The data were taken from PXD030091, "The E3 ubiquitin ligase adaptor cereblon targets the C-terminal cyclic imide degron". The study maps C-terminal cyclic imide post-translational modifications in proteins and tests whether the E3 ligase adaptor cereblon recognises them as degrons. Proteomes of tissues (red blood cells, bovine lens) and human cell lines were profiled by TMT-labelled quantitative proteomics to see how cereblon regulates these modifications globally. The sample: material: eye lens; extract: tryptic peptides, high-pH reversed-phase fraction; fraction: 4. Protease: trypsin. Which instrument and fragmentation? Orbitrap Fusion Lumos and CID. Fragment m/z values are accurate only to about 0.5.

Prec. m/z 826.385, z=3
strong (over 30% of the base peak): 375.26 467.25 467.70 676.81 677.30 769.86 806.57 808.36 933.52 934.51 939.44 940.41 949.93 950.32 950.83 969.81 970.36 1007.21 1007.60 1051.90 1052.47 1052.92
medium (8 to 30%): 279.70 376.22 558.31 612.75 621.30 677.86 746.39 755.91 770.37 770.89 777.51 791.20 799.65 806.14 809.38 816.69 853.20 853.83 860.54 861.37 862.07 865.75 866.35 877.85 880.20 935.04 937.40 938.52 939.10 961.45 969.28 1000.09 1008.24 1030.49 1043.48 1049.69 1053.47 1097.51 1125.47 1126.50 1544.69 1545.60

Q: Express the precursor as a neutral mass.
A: The calculation (m/z − 1.00728) × 3 returns 2476.133 Da.

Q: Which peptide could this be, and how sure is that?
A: (+229.16)-RGDYPDYQQWMGFNDSIR
Chance of being right: 0.99

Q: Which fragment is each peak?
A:
279.70	b3++
375.26	y3
467.25	b6++
558.31	b3
612.75	b8++
676.81	b9++
769.86	b10++
808.36	y7
809.38	y7 13C
933.52	b6
937.40	b13++
939.44	y8
940.41	y8 13C
1051.90	b15++
1125.47	y9
1126.50	y9 13C
1544.69	y12
1545.60	y12 13C

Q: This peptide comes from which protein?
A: Gamma-crystallin B (CRYGB, P02526, Bos taurus), residues 60 to 77; the same sequence is also encoded elsewhere (other genes: 1).

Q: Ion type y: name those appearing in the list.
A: y3, y7, y8, y9 and y12.